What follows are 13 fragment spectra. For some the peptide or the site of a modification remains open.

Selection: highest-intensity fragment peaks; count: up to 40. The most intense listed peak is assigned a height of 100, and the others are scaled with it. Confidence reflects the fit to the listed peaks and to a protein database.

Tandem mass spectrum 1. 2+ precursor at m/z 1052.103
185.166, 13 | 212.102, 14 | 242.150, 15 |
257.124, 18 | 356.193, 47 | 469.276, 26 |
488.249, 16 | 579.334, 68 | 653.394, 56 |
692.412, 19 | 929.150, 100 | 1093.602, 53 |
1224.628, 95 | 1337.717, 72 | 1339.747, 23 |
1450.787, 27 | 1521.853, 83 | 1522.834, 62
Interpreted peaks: [(185.166, "a2"), (242.150, "int(QI)"), (257.124, "int(QQ)"), (356.193, "int(VQQ)"), (469.276, "b4"), (579.334, "y4"), (653.394, "b6"), (692.412, "y5"), (1093.602, "y9"), (1224.628, "y10"), (1337.717, "y11"), (1450.787, "y12"), (1521.853, "y13")]
Candidates, best first:
  IVQQIAILMGC[Carbamidomethyl]AILPH[Carbamidomethyl]LR (35%)

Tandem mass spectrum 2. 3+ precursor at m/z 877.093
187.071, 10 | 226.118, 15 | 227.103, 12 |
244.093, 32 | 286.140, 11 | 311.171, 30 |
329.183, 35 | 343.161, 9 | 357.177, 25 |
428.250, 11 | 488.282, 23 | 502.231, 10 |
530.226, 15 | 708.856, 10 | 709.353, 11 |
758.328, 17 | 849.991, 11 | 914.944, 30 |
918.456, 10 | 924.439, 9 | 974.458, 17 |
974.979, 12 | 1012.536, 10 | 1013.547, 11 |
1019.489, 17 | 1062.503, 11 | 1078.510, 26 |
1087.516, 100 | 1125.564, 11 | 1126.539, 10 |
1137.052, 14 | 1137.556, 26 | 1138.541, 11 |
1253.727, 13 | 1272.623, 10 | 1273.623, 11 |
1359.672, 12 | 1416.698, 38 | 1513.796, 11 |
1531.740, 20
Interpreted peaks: [(187.071, "b2"), (227.103, "int(PE)"), (244.093, "b3"), (286.140, "int(DGI)"), (329.183, "a4"), (357.177, "b4"), (488.282, "y4"), (530.226, "int(PETW[Oxidation])"), (708.856, "y13^2"), (709.353, "y13^2 13C"), (914.944, "y16-H2O^2"), (918.456, "y8"), (1078.510, "y19-H2O^2"), (1087.516, "y19^2"), (1137.052, "y20^2"), (1137.556, "y20^2 13C"), (1359.672, "y12"), (1416.698, "y13")]
Candidates, best first:
  ADGIVPETW[Oxidation]IDGPKDTSVEDALER (35%)

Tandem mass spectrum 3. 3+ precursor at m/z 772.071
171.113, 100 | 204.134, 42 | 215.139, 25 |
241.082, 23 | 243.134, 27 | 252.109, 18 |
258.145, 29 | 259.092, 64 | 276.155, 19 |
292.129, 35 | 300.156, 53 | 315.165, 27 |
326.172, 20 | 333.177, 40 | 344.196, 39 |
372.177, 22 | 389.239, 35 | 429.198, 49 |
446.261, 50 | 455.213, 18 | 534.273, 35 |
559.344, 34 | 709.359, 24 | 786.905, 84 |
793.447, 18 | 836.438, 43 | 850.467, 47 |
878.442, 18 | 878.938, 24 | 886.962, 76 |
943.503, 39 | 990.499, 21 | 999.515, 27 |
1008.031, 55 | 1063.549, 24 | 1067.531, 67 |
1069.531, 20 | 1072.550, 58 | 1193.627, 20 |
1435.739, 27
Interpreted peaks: [(171.113, "b2"), (204.134, "y1"), (215.139, "int(IT)"), (241.082, "int(EE-H2O)"), (243.134, "int(LE)"), (252.109, "int(HN)"), (259.092, "int(EE)"), (292.129, "int(YQ)"), (300.156, "b3"), (315.165, "y2-H2O"), (333.177, "y2"), (372.177, "int(LEE)"), (429.198, "b4"), (446.261, "y3"), (559.344, "y4"), (786.905, "y12^2"), (836.438, "y13^2"), (850.467, "y6"), (886.962, "y14^2"), (943.503, "y15^2"), (999.515, "y16-NH3^2"), (1008.031, "y16^2"), (1063.549, "y17-H2O^2"), (1072.550, "y17^2"), (1435.739, "y11")]
Candidates, best first:
  GLEEITVHNKDEVYQILEK[Carbamidomethyl] (70%)
  GLEEITVHNKDEVYQILE[Carbamidomethyl]K (5%)

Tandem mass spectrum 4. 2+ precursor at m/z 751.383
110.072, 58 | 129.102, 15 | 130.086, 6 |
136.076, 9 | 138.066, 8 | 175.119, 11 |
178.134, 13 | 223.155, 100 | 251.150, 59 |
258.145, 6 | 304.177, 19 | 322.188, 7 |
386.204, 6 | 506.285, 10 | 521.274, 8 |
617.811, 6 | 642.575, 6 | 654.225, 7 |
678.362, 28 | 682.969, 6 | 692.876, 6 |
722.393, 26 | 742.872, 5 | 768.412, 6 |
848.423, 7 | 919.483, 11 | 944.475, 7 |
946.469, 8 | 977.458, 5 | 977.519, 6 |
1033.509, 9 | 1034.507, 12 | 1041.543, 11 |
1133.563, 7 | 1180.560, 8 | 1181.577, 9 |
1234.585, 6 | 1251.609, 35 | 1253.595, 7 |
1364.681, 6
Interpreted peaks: [(110.072, "H immonium"), (129.102, "y1-H2O"), (130.086, "y1-NH3"), (223.155, "a2"), (251.150, "b2"), (258.145, "y2-NH3"), (304.177, "b3-H2O"), (322.188, "b3"), (386.204, "y3-H2O"), (742.872, "p-NH3^2"), (946.469, "y7"), (1033.509, "y8"), (1180.560, "y9"), (1234.585, "y10-NH3"), (1251.609, "y10"), (1364.681, "y11")]
Candidates, best first:
  HIAFSGNK[Carbamidomethyl]WEQK (45%)
  HIAFSGNKWE[Carbamidomethyl]QK (30%)

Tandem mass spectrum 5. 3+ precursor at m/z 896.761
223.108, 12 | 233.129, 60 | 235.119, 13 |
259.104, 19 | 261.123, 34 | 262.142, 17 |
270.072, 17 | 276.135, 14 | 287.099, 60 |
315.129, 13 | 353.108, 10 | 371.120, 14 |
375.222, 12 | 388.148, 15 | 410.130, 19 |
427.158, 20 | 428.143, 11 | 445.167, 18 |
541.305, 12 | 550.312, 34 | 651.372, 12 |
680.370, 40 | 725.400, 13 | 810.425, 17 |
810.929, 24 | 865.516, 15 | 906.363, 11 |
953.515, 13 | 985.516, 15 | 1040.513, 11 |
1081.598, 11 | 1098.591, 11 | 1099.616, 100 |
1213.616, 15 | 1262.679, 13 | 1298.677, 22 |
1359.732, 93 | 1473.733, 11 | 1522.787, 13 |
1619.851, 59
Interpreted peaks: [(233.129, "int(YP-CO)"), (235.119, "int(PH)"), (259.104, "a2"), (261.123, "int(YP)"), (262.142, "y2"), (270.072, "b2-NH3"), (276.135, "int(FQ)"), (287.099, "b2"), (315.129, "int(QEG)"), (371.120, "b3-NH3"), (375.222, "y3"), (388.148, "b3"), (427.158, "b4-H2O"), (428.143, "b4-NH3"), (445.167, "b4"), (541.305, "y9-H2O^2"), (550.312, "y9^2"), (651.372, "y5"), (680.370, "y11^2"), (725.400, "int(PHTLYL)"), (810.425, "y13^2"), (810.929, "y13^2 13C"), (906.363, "b8"), (1040.513, "y17-NH3^2"), (1081.598, "y9-H2O"), (1099.616, "y9"), (1262.679, "y10"), (1359.732, "y11"), (1522.787, "y12"), (1619.851, "y13")]
Candidates, best first:
  [Carbamidomethyl]-NDTGFQEGYPYPYPHTLYLLDK (70%)

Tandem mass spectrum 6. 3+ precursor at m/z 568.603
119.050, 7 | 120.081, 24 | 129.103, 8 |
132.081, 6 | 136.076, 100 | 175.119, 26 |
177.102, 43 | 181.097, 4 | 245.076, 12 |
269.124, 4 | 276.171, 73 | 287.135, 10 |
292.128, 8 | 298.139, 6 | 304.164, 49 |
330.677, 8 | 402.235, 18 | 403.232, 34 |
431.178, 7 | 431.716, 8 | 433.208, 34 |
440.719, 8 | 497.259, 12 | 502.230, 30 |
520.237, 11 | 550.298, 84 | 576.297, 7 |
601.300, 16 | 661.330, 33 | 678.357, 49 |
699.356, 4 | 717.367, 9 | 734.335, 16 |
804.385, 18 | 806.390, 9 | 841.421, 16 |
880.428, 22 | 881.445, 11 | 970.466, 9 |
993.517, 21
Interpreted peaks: [(120.081, "F immonium"), (136.076, "Y immonium"), (175.119, "y1"), (177.102, "a1"), (245.076, "int(DE)"), (276.171, "a2"), (287.135, "y2-NH3"), (292.128, "int(YQ)"), (304.164, "b2"), (330.677, "y5-H2O^2"), (403.232, "y3"), (431.178, "int(ESVD)"), (433.208, "b3"), (502.230, "b4-H2O"), (520.237, "b4"), (550.298, "y4"), (601.300, "b5-H2O"), (661.330, "y5-NH3"), (678.357, "y5"), (734.335, "b6"), (841.421, "y6"), (970.466, "y7")]
Candidates, best first:
  [Carbamidomethyl]-FVESVDEYQFVER (70%)

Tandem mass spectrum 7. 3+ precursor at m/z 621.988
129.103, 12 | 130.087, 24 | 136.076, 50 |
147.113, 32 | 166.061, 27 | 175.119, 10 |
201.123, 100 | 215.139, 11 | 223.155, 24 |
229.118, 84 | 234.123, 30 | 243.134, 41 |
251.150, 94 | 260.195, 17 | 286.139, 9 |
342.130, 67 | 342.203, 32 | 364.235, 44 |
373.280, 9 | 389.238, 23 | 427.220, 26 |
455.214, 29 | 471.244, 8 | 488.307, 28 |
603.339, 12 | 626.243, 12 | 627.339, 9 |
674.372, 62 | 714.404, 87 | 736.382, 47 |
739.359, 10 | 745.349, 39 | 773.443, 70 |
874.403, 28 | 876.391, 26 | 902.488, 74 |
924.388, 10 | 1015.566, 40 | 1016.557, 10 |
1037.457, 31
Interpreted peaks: [(129.103, "y1-H2O"), (130.087, "y1-NH3"), (136.076, "Y immonium"), (147.113, "y1"), (223.155, "a2"), (251.150, "b2"), (260.195, "y2"), (342.130, "int(PED)"), (342.203, "int(DIL)"), (364.235, "b3"), (373.280, "y3"), (455.214, "int(IPED)"), (471.244, "int(EDIL)"), (488.307, "y4"), (714.404, "y6"), (874.403, "b7"), (1037.457, "b8")]
Candidates, best first:
  LHLFPDEYIPEDILK plus a sodium ion in place of a proton (+21.982 Da), site not determined (90%)
Source protein: Large ribosomal subunit protein uL13m (MRPL13, Q9BYD1)

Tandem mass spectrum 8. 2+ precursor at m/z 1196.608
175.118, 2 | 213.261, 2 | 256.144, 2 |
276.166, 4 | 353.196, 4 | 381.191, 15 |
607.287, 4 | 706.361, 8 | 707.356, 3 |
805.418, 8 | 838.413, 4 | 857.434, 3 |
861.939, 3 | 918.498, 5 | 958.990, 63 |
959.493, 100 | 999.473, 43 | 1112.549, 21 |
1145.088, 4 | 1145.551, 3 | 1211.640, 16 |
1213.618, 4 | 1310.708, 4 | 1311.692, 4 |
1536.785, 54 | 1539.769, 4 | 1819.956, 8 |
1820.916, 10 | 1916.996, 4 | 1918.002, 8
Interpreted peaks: [(175.118, "y1"), (276.166, "y2"), (381.191, "int(PPW)"), (607.287, "int(PPWPE)"), (838.413, "b8-H2O"), (861.939, "y14^2"), (958.990, "y16^2"), (959.493, "y16^2 13C"), (999.473, "y8"), (1112.549, "y9"), (1211.640, "y10"), (1310.708, "y11"), (1536.785, "y13"), (1916.996, "y16"), (1918.002, "y16 13C")]
Candidates, best first:
  TSLSSPPWPEVVLPDPVEE[Carbamidomethyl]TR (25%)
  TSLSSPPWPEVVLPDPVE[Carbamidomethyl]ETR (25%)
  TSLSSPPWPEVVLPD[Carbamidomethyl]PVEETR (20%)

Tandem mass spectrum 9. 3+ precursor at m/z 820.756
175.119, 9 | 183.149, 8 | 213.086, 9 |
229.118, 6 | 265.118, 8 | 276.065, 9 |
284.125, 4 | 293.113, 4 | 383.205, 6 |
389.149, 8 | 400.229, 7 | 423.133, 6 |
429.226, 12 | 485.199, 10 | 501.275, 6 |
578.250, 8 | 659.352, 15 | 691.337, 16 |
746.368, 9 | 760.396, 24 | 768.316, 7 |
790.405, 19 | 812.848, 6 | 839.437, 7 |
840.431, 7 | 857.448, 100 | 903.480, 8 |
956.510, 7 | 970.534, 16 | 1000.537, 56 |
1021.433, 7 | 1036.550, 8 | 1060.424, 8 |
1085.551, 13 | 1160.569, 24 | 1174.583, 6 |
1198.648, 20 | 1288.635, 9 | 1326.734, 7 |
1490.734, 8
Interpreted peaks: [(175.119, "y1"), (229.118, "b2"), (276.065, "int(N[Deamidated]C[Carbamidomethyl])"), (383.205, "y3-NH3"), (389.149, "b3"), (400.229, "y3"), (423.133, "int(N[Deamidated]C[Carbamidomethyl]F)"), (429.226, "y8^2"), (501.275, "y4"), (659.352, "y6"), (760.396, "y7"), (839.437, "y8-H2O"), (840.431, "y8-NH3"), (857.448, "y8"), (970.534, "y9"), (1021.433, "b8"), (1036.550, "y18^2"), (1085.551, "y10"), (1198.648, "y11"), (1326.734, "y12"), (1490.734, "b12")]
Candidates, best first:
  LN[Deamidated]C[Carbamidomethyl]FLEQDLKLDIPTGTTPQR (98%)
Intensity explained: 57% | Source protein: Kinesin-like protein KIF11 (KIF11, P52732)

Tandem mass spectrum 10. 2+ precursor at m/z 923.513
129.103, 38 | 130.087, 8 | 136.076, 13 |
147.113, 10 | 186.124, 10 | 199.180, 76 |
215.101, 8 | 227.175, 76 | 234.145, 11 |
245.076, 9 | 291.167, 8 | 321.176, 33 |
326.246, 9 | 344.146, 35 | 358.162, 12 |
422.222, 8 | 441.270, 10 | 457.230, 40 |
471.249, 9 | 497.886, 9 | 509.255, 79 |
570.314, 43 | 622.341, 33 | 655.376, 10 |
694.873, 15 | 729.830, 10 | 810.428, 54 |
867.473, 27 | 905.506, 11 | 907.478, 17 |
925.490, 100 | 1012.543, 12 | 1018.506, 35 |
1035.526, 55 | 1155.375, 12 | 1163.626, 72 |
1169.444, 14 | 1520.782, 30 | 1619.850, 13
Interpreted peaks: [(129.103, "y1-H2O"), (130.087, "y1-NH3"), (147.113, "y1"), (199.180, "a2"), (215.101, "int(VD)"), (227.175, "b2"), (234.145, "y2"), (245.076, "int(DE)"), (321.176, "y3"), (326.246, "b3"), (344.146, "int(VDE)"), (358.162, "int(DEL)"), (422.222, "y4"), (441.270, "b4"), (457.230, "int(IVDE)"), (509.255, "y5"), (570.314, "b5"), (622.341, "y6"), (694.873, "y12-NH3^2"), (810.428, "y14^2"), (907.478, "y8"), (1018.506, "y9-NH3"), (1035.526, "y9"), (1163.626, "y10"), (1520.782, "y13"), (1619.850, "y14")]
Candidates, best first:
  IIVDELKQE[Carbamidomethyl]VISTSSK (75%)

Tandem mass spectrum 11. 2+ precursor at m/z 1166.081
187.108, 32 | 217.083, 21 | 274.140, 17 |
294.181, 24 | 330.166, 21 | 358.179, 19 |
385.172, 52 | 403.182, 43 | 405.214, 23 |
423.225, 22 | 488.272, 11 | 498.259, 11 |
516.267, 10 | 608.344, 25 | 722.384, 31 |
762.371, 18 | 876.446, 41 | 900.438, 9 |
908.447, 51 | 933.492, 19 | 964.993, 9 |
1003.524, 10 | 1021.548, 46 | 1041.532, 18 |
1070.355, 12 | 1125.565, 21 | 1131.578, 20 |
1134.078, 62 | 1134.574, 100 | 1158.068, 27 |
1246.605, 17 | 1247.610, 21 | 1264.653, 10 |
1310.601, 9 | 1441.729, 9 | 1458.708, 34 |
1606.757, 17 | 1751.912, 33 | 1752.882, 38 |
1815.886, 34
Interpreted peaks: [(187.108, "b2"), (217.083, "int(SE)"), (274.140, "b3"), (294.181, "y2"), (330.166, "int(SEL)"), (358.179, "int(PIM[Oxidation])"), (385.172, "b4-H2O"), (403.182, "b4"), (405.214, "y3-H2O"), (423.225, "y3"), (488.272, "a5"), (498.259, "b5-H2O"), (516.267, "b5"), (608.344, "y5"), (722.384, "y6"), (876.446, "y14-CH4SO^2"), (908.447, "y14^2"), (964.993, "y15^2"), (1003.524, "b9-CH4SO"), (1021.548, "y8"), (1131.578, "b10-CH4SO"), (1134.078, "p-CH4SO^2"), (1134.574, "p-CH4SO^2 13C"), (1246.605, "b11-CH4SO"), (1247.610, "y10-NH3"), (1310.601, "b11"), (1458.708, "y11"), (1815.886, "y14")]
Candidates, best first:
  SVSELPIM[Oxidation]H[Carbamidomethyl]QDWLNGKEFK (70%)

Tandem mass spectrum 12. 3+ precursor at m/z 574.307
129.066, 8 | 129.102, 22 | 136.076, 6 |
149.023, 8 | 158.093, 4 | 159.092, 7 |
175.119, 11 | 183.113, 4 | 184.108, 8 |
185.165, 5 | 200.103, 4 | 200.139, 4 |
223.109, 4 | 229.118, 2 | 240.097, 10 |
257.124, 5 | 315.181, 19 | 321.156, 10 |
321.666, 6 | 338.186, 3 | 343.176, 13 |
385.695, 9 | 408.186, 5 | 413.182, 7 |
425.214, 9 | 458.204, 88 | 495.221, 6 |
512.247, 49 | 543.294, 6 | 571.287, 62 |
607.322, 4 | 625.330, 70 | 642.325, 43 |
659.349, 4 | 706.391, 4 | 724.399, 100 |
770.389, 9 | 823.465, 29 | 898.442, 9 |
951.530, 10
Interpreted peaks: [(129.102, "a1"), (136.076, "Y immonium"), (158.093, "y1-NH3"), (159.092, "W immonium"), (175.119, "y1"), (200.103, "int(AQ)"), (229.118, "int(DL)"), (257.124, "int(QQ)"), (315.181, "a2"), (321.156, "y2-NH3"), (338.186, "y2"), (343.176, "b2"), (408.186, "y3-NH3"), (425.214, "y3"), (458.204, "b3"), (495.221, "y4-NH3"), (512.247, "y4"), (543.294, "a4"), (571.287, "b4"), (607.322, "y5-H2O"), (625.330, "y5"), (642.325, "b5"), (706.391, "y6-H2O"), (724.399, "y6"), (770.389, "b6"), (823.465, "y7"), (898.442, "b7"), (951.530, "y8")]
Candidates, best first:
  [Carbamidomethyl]-VWDLAQQVVLSSYR (75%)

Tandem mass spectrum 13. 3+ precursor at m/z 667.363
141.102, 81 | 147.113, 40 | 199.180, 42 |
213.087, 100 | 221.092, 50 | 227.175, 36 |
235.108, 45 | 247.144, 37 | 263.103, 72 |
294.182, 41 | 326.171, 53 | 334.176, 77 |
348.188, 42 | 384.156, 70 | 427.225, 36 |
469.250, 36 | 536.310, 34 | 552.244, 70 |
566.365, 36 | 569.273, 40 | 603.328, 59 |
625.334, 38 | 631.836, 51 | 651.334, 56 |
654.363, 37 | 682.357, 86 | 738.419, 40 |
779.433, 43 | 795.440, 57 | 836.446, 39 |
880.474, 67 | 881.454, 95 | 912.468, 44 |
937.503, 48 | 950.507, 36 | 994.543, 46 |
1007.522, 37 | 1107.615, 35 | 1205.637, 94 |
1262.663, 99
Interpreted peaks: [(147.113, "y1"), (294.182, "y2"), (326.171, "y5^2"), (334.176, "int(GYI)"), (384.156, "int(YGY)"), (536.310, "y4"), (552.244, "b4-NH3"), (569.273, "b4"), (603.328, "y10^2"), (651.334, "y5"), (654.363, "a5"), (682.357, "b5"), (779.433, "y6"), (795.440, "b6"), (880.474, "y7"), (1007.522, "b8"), (1205.637, "y10")]
Candidates, best first:
  K[Carbamidomethyl]YGYILPDITKDELFK (35%)
  [Carbamidomethyl]-KYGYILPDITKDELFK (35%)

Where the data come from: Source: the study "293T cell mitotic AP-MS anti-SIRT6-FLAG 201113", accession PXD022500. The biological material was derived from Homo sapiens. Sample conditions: strain: HEK293T; material: cells; treatment: paclitaxel (mitotic arrest); time: mitosis; medium: DMEM with 10% fetal bovine serum; extract: anti-FLAG immunoprecipitation, in-gel digest. The protein sample was treated with trypsin for digestion. Precursors were fragmented using HCD; instrument: Q Exactive HF.